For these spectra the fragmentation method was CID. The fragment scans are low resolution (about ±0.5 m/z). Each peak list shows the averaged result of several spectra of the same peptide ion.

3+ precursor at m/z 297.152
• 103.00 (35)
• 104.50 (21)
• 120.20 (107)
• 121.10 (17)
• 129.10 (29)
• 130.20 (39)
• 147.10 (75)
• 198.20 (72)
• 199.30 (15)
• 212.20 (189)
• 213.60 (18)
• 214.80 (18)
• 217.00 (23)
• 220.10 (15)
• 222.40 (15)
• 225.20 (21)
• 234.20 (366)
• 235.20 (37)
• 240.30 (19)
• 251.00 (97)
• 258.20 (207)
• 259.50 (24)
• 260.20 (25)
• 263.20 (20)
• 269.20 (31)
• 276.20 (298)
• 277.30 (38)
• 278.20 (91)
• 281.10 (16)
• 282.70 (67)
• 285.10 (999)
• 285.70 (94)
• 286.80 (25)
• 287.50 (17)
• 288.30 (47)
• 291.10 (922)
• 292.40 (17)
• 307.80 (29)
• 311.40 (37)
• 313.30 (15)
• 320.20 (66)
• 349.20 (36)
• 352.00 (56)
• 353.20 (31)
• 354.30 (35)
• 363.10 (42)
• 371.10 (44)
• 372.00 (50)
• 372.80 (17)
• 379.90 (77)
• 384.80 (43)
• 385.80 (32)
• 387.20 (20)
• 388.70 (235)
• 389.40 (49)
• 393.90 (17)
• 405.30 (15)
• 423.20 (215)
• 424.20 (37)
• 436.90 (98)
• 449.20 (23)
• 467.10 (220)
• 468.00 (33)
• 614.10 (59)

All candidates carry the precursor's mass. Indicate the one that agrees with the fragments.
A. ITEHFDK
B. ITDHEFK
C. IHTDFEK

Answer: C

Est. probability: 0.99
Matched peaks: 147.10 y1 | 276.20 y2 | 423.20 y3 | 212.20 y3++ | 320.20 y5++ | 388.70 y6++ | 251.00 b2 | 352.00 b3 | 467.10 b4 | 234.20 b4++ | 614.10 b5 | 291.10 p-H2O+++ | 120.20 immonium F | 424.20 y3 M+1 | 468.00 b4 M+1